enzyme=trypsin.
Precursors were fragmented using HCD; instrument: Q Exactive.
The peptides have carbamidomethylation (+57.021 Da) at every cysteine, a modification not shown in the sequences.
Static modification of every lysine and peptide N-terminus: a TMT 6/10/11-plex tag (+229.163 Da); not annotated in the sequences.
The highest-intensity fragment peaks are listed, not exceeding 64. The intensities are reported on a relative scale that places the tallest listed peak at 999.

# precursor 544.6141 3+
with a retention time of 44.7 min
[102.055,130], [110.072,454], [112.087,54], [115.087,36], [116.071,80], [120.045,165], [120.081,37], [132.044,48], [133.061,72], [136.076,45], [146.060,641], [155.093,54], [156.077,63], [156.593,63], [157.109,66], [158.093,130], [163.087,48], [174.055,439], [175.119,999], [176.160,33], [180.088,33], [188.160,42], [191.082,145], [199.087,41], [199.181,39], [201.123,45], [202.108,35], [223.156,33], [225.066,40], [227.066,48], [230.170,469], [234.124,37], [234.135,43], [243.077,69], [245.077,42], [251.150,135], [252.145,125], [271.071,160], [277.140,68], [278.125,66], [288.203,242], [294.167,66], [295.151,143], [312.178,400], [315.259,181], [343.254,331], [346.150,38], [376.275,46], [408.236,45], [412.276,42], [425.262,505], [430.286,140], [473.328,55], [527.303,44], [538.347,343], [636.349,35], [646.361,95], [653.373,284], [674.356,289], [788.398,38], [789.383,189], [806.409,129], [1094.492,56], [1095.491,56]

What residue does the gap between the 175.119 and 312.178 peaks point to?
The gap comes to 137.059. The residue that fits is histidine (H), residue mass 137.059.

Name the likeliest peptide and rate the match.
ISDEDW[Trp->Kynurenin]DIIHR - very likely

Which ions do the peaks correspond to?
- y1, 175.119
- y2, 312.178
- y2(2+), 156.593
- y3, 425.262
- y4, 538.347
- y5, 653.373
- b1, 343.254
- b2, 430.286
- b4, 674.356
- b5, 789.383
- b7, 1094.492
- y1-H2O, 157.109
- y1-NH3, 158.093
- y2-H2O, 294.167
- y2-NH3, 295.151
- y3-NH3, 408.236
- y5-NH3, 636.349
- b2-H2O, 412.276
- b3-H2O, 527.303
- a1, 315.259
- a4, 646.361
- internal-IH-CO, 223.156
- internal-DE-H2O, 227.066
- internal-DE, 245.077
- internal-IH, 251.150
- imm(E), 102.055
- imm(H), 110.072
- imm(R-NH3), 112.087
- intact tag, 230.170
- b7 isotope, 1095.491

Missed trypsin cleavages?
No missed sites.